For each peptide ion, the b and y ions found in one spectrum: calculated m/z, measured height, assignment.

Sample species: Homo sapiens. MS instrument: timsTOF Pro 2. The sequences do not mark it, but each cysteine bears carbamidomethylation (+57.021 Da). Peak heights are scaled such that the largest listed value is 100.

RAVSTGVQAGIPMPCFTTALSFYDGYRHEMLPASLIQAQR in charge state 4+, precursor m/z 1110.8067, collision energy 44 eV
435.74  11 b9++ / 464.25  100 b10++ / 569.32  87 b12++ / 671.38  24 b7 / 683.37  10 b14++ /
799.44  12 b8 / 927.50  11 b10 / 935.49  49 y16++ / 983.56  38 y9 / 1030.03  77 b20++ /
1040.58  41 b11 / 1147.08  28 b22++ / 1268.68  10 b13 / 1286.12  10 b24++ / 1334.17  35 y23++ /
1458.23  60 y25++ / 1538.24  31 y26++ / 1586.77  10 y27++

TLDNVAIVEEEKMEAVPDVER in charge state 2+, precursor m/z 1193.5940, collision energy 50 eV
403.23  100 y3 / 543.28  38 b5 / 614.31  44 b6 / 615.31  20 y5 / 785.42  18 y7 /
826.47  16 b8 / 1045.50  48 y9

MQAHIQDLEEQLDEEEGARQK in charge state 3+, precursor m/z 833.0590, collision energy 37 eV
260.11  31 b2 / 331.14  48 b3 / 409.21  47 y7++ / 431.27  37 y3 / 468.20  11 b4 /
469.23  78 b8++ / 473.73  46 y8++ / 531.25  23 y9++ / 559.33  84 y5 / 581.29  47 b5 /
587.79  21 y10++ / 598.27  19 b10++ / 651.82  46 y11++ / 662.30  28 b11++ / 688.37  62 y6 /
709.35  20 b6 / 716.34  28 y12++ / 718.85  42 b12++ / 776.36  25 b13++ / 817.42  54 y7 /
824.37  100 b7 / 837.40  41 y14++ / 958.95  45 y16++ / 969.92  50 b16++ / 1015.49  23 y17++ /
1061.49  33 y9 / 1066.50  15 b9 / 1084.02  98 y18++ / 1112.00  61 b19++ / 1119.54  10 y19++ /
1174.57  46 y10 / 1176.03  23 b20++ / 1195.54  47 b10 / 1302.63  47 y11 / 1436.68  10 b12 /
1551.71  9 b13

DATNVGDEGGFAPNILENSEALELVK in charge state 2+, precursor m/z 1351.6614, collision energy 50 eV
672.43  30 y6 / 673.28  27 b7 / 802.32  55 b8 / 1134.47  25 b12 / 1458.65  100 b15

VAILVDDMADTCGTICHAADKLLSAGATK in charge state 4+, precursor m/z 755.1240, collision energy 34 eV
248.16  21 y2 / 284.20  100 b3 / 376.22  44 y4 / 397.28  84 b4 / 447.26  10 y5 /
496.35  21 b5 / 534.29  30 y6 / 641.86  35 y13++ / 647.37  39 y7 / 721.87  62 y14++ /
726.40  10 b7 / 760.46  34 y8 / 778.42  31 y15++ / 828.94  43 y16++ / 857.44  98 b8 /
857.45  53 y17++ / 888.55  20 y9 / 937.47  92 y18++ / 987.99  23 y19++ / 1003.58  40 y10 /
1043.51  10 b10 / 1045.50  68 y20++ / 1074.62  26 y11 / 1081.02  96 y21++ / 1145.65  21 y12 /
1146.54  67 y22++ / 1204.06  68 y23++ / 1261.57  10 y24++ / 1311.10  11 y25++ / 1385.66  21 b27++ /
1555.83  23 y15